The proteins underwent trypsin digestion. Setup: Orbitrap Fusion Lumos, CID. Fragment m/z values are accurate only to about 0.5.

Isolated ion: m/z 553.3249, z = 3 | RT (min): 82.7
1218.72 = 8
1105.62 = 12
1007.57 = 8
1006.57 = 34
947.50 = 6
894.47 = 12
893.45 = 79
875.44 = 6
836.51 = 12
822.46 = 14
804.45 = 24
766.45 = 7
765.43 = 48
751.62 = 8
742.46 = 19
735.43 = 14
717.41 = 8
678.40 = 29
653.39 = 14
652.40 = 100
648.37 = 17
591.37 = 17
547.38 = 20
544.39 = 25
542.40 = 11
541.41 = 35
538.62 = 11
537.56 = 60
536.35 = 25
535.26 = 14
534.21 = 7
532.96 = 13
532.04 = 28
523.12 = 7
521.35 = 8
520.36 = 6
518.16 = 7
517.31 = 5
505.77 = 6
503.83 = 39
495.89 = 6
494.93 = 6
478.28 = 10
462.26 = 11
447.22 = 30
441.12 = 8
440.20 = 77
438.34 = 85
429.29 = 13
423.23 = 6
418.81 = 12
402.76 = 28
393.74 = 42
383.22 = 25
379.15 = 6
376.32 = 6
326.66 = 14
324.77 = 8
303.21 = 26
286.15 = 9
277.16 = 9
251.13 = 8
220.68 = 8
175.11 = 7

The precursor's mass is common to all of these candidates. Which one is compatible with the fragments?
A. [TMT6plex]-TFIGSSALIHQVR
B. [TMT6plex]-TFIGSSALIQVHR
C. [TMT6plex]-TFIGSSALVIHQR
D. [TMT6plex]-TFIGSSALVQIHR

[TMT6plex]-TFIGSSALVIHQR, option C. Matched b and y ion counts: 18 for A, 18 for B, 25 for C and 20 for D.

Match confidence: firm, 99%
Peak labels:
- y1, 175.11
- y2, 303.21
- y3, 440.20
- y3++, 220.68
- y4++, 277.16
- y5, 652.40
- y5++, 326.66
- y6, 765.43
- y6++, 383.22
- y7, 836.51
- y7++, 418.81
- y8++, 462.26
- y9++, 505.77
- b2, 478.28
- b3, 591.37
- b4, 648.37
- b4++, 324.77
- b5, 735.43
- b6, 822.46
- b7, 893.45
- b7++, 447.22
- b8, 1006.57
- b8++, 503.83
- b9, 1105.62
- b10, 1218.72
- b11++, 678.40
- b12++, 742.46
- y2-NH3, 286.15
- y3-NH3, 423.23
- y4-H2O, 535.26
- y4-NH3, 536.35
- b5-H2O, 717.41
- b6-H2O, 804.45
- b6-H2O++, 402.76
- b7-H2O, 875.44
- b7-H2O++, 438.34
- b8-H2O++, 494.93
- b9-H2O++, 544.39
- precursor-H2O+++, 547.38
- y3 iso1, 441.12
- y5 iso1, 653.39
- y6 iso1, 766.45
- b7 iso1, 894.47
- b8 iso1, 1007.57